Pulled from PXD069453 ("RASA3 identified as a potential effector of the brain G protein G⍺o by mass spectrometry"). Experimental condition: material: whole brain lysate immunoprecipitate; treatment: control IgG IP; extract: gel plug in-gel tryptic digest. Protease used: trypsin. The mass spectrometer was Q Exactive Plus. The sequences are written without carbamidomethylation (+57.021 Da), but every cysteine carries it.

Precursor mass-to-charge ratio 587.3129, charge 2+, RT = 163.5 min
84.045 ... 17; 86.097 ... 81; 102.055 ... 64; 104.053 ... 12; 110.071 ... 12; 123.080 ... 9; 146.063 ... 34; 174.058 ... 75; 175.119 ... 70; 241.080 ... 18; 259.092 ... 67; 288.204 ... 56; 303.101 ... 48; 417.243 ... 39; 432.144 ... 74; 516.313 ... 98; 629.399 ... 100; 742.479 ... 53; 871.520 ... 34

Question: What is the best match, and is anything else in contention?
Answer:
* (ac)-MEELIVELR | 99%

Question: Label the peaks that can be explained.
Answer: 175.12 [y1], 288.20 [y2], 417.24 [y3], 516.31 [y4], 629.40 [y5], 742.48 [y6], 871.52 [y7], 174.06 [b1], 303.10 [b2], 432.14 [b3], 146.06 [a1], 241.08 [EE-H2O internal], 259.09 [EE internal], 84.05 [imm E-H2O], 86.10 [imm L/I], 102.06 [imm E], 104.05 [imm M]